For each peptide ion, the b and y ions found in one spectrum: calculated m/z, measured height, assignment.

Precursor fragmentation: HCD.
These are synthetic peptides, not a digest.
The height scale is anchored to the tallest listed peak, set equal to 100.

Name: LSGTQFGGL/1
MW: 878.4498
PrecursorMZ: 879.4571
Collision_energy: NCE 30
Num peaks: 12
132.102 18 y1+
189.123 39 y2+
201.123 54 b2+
246.145 37 y3+
258.145 25 b3+
359.193 42 b4+
393.213 67 y4+
487.251 100 b5+
634.320 57 b6+
691.341 27 b7+
748.362 28 b8+
766.373 27 y8+

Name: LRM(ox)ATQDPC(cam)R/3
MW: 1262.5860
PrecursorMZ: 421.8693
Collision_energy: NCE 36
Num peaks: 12
175.119 20 y1+
209.118 8 b3++
216.605 13 y3++
270.192 11 b2+
295.160 3 b5++
335.150 13 y2+
417.228 11 b3+
432.202 100 y3+
488.265 9 b4+
547.229 8 y4+
589.313 6 b5+
675.288 5 y5+

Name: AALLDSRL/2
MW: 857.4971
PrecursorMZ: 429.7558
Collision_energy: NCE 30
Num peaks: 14
132.102 20 y1+
143.081 23 b2+
256.166 30 b3+
288.203 2 y2+
302.177 3 y5++
358.719 14 y6++
369.250 2 b4+
375.235 44 y3+
394.237 2 y7++
490.262 100 y4+
603.346 100 y5+
716.430 50 y6+
727.410 3 b7+
787.467 7 y7+

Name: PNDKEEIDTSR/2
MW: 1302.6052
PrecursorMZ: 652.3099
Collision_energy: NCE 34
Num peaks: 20
175.119 18 y1+
212.103 45 b2+
262.151 5 y2+
327.130 43 b3+
363.199 72 y3+
455.225 13 b4+
478.226 30 y4+
489.249 13 y8++
546.762 12 y9++
584.267 13 b5+
591.310 33 y5+
603.784 41 y10++
713.310 9 b6+
720.352 74 y6+
826.394 6 b7+
849.395 100 y7+
941.421 5 b8+
977.490 45 y8+
1092.517 44 y9+
1206.560 25 y10+

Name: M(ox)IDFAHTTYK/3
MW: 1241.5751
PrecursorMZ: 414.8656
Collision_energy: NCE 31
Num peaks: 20
147.113 100 y1+
256.639 2 y4++
261.127 8 b2+
310.176 62 y2+
325.169 46 y5++
360.687 38 y6++
366.163 4 b6++
411.224 37 y3+
416.687 3 b7++
434.222 47 y7++
467.210 2 b8++
491.735 53 y8++
512.271 81 y4+
523.222 2 b4+
548.277 7 y9++
594.259 14 b5+
649.330 49 y5+
720.367 39 y6+
867.436 9 y7+
982.463 8 y8+

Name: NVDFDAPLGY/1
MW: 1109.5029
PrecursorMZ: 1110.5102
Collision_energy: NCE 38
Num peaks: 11
182.081 35 y1+
214.119 100 b2+
239.103 41 y2+
329.146 70 b3+
352.187 38 y3+
449.239 86 y4+
476.214 3 b4+
520.277 10 y5+
591.241 6 b5+
662.278 6 b6+
759.331 1 b7+

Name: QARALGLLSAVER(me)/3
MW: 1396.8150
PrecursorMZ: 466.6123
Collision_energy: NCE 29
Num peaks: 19
189.135 12 y1+
209.126 2 y3++
288.161 3 y5++
299.177 3 b6++
318.177 9 y2+
355.719 7 b7++
412.261 1 b8++
417.246 30 y3+
455.777 2 b9++
488.283 36 y4+
540.325 3 b5+
575.315 100 y5+
597.347 34 b6+
635.385 2 y12++
688.399 19 y6+
710.431 80 b7+
823.515 11 b8+
858.504 2 y8+
910.547 1 b9+